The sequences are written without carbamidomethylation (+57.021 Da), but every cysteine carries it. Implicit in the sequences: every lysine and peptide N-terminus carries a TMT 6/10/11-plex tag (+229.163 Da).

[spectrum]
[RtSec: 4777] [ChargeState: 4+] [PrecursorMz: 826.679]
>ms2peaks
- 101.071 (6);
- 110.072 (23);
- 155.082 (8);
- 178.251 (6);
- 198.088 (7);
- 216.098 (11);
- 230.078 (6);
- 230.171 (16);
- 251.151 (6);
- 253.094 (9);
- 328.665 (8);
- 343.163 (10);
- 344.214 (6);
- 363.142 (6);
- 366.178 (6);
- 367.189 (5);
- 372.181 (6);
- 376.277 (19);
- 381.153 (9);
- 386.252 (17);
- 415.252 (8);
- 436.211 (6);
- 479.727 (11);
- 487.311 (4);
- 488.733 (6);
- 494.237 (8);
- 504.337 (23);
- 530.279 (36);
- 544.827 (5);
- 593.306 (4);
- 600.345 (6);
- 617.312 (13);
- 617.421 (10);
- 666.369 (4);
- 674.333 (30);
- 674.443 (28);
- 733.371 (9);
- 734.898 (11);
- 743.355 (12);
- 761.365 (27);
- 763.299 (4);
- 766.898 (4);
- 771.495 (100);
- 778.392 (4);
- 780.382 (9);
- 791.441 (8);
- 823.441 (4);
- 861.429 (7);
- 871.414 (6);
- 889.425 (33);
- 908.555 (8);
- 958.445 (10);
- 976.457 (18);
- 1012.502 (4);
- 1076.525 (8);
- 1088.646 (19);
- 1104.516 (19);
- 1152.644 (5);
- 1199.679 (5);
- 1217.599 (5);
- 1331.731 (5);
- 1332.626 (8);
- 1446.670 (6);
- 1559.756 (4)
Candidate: NADSGSQSQLDNLVLHDQPM[Oxidation]HPGIQK (prob. 99%)
Formula: C134[13C]8H229N39[15N]2O47S | Explained intensity: 87% | Cleavages seen: 23 of 25 | Observed mass: 3302.687 Da
What each peak is:
101.071: imm. Q
110.072: imm. H
155.082: int(PG)
198.088: int(SQ-H2O)
216.098: int(SQ)
230.078: int(DN)
230.171: intact tag
251.151: int(LH)
253.094: int(HD)
343.163: int(LDN)
344.214: b1
366.178: int(LHD)
376.277: y1
381.153: int(HDQ)
386.252: y5^2
415.252: b2
487.311: y2-NH3
494.237: int(LHDQ)
504.337: y2
530.279: b3
617.312: b4
617.421: y3
674.333: b5
674.443: y4
733.371: a6
734.898: y11-CH4SO^2
743.355: b6-H2O
761.365: b6
766.898: y11^2
771.495: y5
791.441: y12-CH4SO^2
823.441: y12^2
861.429: a7
871.414: b7-H2O
889.425: b7
908.555: y6
958.445: b8-H2O
976.457: b8
1012.502: b17^2
1076.525: b18^2
1088.646: y8-CH4SO
1104.516: b9
1152.644: y8
1217.599: b10
1331.731: y10-CH4SO
1332.626: b11
1446.670: b12
1559.756: b13

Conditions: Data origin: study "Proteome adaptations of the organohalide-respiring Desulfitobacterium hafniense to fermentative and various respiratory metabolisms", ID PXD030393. In terms of species, the sample is from Desulfitobacterium hafniense DCB-2. Experimental condition: strain: DCB-2; material: cells; extract: OFF-Gel peptide fraction; fraction: 04. The peptides result from digestion with trypsin. Instrument: Orbitrap Fusion Lumos; fragmentation: HCD.